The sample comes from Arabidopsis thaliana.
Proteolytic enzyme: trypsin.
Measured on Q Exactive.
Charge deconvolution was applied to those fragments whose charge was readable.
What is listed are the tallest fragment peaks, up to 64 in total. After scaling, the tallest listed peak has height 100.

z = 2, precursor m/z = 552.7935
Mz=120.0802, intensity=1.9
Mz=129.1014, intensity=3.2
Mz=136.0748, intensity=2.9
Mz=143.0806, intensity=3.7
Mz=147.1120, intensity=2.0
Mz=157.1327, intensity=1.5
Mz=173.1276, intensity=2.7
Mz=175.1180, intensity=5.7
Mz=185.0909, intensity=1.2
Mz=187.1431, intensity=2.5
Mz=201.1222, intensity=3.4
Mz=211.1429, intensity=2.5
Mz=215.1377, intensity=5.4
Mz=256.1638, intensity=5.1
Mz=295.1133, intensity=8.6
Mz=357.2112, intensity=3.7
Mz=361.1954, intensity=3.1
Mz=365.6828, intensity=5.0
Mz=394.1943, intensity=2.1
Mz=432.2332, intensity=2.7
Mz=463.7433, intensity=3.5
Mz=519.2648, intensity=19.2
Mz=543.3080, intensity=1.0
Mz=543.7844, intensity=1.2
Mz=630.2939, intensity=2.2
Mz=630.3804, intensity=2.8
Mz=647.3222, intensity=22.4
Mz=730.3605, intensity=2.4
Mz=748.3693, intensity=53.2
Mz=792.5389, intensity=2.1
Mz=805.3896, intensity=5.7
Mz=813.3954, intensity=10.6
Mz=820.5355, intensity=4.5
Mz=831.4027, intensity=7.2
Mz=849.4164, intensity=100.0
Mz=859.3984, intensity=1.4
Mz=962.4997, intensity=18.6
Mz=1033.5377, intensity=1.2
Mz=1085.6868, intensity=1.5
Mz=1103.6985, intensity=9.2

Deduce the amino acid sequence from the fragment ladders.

For the precursor at m/z 552.7935 in charge state 2+, the neutral mass is 1103.572 Da.

Start at 19.018 (water plus a proton) and follow the y series from the C-terminus:
y1 175.1180: +156.1002 = R
y2 361.1954: +186.0774 = W
y3 432.2332: +71.0378 = A
y4 519.2648: +87.0316 = S
y5 647.3222: +128.0574 = Q
y6 748.3693: +101.0471 = T
y7 849.4164: +101.0471 = T
y8 962.4997: +113.0833 = L/I
y9 1033.5377: +71.0380 = A
Last y -> MH+ (whole peptide): 71.04 = A

We read the b series from the N-terminus, starting from a proton (1.007):
b2 143.0806: +142.0733 = perhaps A + A
b3 256.1638: +113.0832 = L/I
b4 357.2112: +101.0474 = T

Matched to AAITTQSAWR, 1103.572 Da calc. The steps do not tell L from I, so the letters chosen there are not shown by the ladders.

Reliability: very strong, 99%
Matched peaks:
y1	175.1180
y2	361.1954
y3	432.2332
y4	519.2648
y5	647.3222
y6	748.3693
y7	849.4164
y8	962.4997
y9	1033.5377
b2	143.0806
b3	256.1638
b4	357.2112
y5-NH3	630.2939
y6-H2O	730.3605
y6-H2O²⁺	365.6828
y7-H2O	831.4027
prec-H2O²⁺	543.7844
internal IT-CO	187.1431
internal IT	215.1377